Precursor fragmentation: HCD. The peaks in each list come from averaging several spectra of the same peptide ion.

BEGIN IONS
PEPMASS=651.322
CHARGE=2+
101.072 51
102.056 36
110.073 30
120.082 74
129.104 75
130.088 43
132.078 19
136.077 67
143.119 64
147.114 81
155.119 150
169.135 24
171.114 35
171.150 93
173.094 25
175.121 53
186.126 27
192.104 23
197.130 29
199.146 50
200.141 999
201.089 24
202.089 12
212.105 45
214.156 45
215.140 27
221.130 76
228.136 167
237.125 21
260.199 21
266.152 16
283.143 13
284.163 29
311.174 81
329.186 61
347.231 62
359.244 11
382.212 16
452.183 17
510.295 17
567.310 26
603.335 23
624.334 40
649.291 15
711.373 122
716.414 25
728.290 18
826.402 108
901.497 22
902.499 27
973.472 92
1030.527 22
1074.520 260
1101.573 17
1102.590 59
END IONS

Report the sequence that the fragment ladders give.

Precursor m/z 651.322 at 2+ works out to 1300.629 Da neutral mass.

y-ion series, C-terminus onward, starting at 19.018 (water plus a proton):
y1 147.114: +128.096 = K
y2 260.199: +113.085 = L/I
y3 347.231: +87.032 = S
y4 510.295: +163.064 = Y
y? 624.334: +114.039 = possibly N, or G + G
y? 711.373: +87.039 = S
y? 826.402: +115.029 = D
y? 973.472: +147.070 = F
y? 1074.520: +101.048 = T
From the last y ion to the whole peptide (MH+): 227.12 = a gap (could be L/I + N, or Q + V, in either order)

From a start of one proton (1.007), the b ions read from the N-terminal end:
b2 228.136: +227.129 = a gap (could be A + R, or L/I + N, or Q + V, in either order)
b3 329.186: +101.050 = T

Reading, N- to C-terminus: [227.129 Da]TFDS[114.039 Da]YSLK (unresolved stretches are given as masses). L is written for L/I.

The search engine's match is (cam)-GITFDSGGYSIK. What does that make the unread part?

The gap of 227.129 is (cam)-GI, calculated 227.127.
The gap of 114.039 is GG, calculated 114.043.
Calculated mass 1300.630 Da; observed 1300.629 Da.

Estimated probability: 99%
Peak identities:
ion	m/z
y1	147.114
y2	260.199
y3	347.231
y4	510.295
y6	624.334
y7	711.373
y8	826.402
y9	973.472
y10	1074.520
b2	228.136
b3	329.186
y1-H2O	129.104
y1-NH3	130.088
b3-H2O	311.174
a2	200.141
internal IT-H2O	197.130
internal IT	215.140
imm F	120.082
imm Y	136.077